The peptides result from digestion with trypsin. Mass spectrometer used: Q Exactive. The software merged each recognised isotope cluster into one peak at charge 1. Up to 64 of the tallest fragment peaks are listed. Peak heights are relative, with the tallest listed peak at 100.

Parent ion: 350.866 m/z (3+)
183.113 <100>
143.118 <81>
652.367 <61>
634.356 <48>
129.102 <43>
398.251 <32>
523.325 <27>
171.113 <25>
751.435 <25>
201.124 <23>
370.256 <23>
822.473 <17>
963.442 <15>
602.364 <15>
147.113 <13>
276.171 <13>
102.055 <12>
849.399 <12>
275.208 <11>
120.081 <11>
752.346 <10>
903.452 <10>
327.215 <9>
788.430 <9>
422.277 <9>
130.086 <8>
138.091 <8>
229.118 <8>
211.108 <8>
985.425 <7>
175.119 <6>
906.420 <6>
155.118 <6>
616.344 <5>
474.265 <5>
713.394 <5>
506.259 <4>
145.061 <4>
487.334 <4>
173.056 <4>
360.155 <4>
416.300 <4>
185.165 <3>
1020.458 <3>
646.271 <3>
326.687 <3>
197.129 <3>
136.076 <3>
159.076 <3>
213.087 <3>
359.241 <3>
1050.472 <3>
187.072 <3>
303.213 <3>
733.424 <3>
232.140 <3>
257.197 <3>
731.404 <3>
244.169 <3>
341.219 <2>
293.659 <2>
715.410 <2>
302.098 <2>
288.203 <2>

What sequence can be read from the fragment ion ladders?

Converting the precursor at m/z 350.866 (3+) to neutral mass gives 1049.576 Da.

y ladder from the C-terminus, baseline water + proton = 19.018:
y1 147.113: +128.095 = K
y2 275.208: +128.095 = K
y3 422.277: +147.069 = F
y4 523.325: +101.048 = T
y5 652.367: +129.042 = E
y6 751.435: +99.068 = V
y7 822.473: +71.038 = A
MH+ - last y ion: 228.11 = possibly D + L/I, or E + V, or M + P

Together the steps give [228.11 Da]AVETFKK, with each open stretch written as its mass.

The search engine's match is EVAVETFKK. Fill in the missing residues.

EV weighs 228.111, for the gap of 228.11.
Peptide mass: 1049.576 Da (calculated).

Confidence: firm
Annotated peaks:
- 147.113: y1
- 275.208: y2
- 422.277: y3
- 523.325: y4
- 652.367: y5
- 326.687: y5^2
- 751.435: y6
- 822.473: y7
- 229.118: b2
- 129.102: y1-18
- 130.086: y1-17
- 257.197: y2-18
- 634.356: y5-18
- 733.424: y6-18
- 211.108: b2-18
- 102.055: a1
- 201.124: a2
- 506.259: int(ETFK)
- 120.081: immonium F